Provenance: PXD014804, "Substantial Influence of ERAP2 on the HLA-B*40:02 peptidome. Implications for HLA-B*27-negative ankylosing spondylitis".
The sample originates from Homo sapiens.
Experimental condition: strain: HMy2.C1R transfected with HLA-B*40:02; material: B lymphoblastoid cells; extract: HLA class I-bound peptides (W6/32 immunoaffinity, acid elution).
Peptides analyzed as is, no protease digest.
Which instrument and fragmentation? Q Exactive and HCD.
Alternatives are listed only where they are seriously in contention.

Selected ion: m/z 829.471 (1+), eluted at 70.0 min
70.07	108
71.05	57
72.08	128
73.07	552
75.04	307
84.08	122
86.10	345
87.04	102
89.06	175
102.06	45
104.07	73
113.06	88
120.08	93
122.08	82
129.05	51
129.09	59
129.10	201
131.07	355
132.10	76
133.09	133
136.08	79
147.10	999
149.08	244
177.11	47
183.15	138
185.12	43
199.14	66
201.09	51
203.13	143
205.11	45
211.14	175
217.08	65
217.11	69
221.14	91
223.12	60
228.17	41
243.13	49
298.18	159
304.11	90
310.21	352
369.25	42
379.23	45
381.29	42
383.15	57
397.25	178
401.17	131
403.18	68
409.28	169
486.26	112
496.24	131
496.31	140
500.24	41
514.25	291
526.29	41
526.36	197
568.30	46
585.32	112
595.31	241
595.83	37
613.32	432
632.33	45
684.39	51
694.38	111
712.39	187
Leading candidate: SESPIVVV, probability 0.99
Elemental formula: C37H64N8O13 | Monoisotopic mass: 828.4593 Da | Backbone bonds with an ion: 6 of 7 | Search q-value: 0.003 | Stretches of unproven order: S1-E2
Ions assigned: 526.36 y5 | 217.08 b2 | 304.11 b3 | 401.17 b4 | 514.25 b5 | 613.32 b6 | 712.39 b7 | 199.14 y2-18 | 383.15 b4-18 | 496.24 b5-18 | 595.31 b6-18 | 694.38 b7-18 | 486.26 a5 | 585.32 a6 | 684.39 a7 | 298.18 SPI internal | 310.21 PIV internal | 397.25 SPIV internal | 409.28 PIVV internal | 70.07 P immonium | 72.08 V immonium | 86.10 L/I immonium | 102.06 E immonium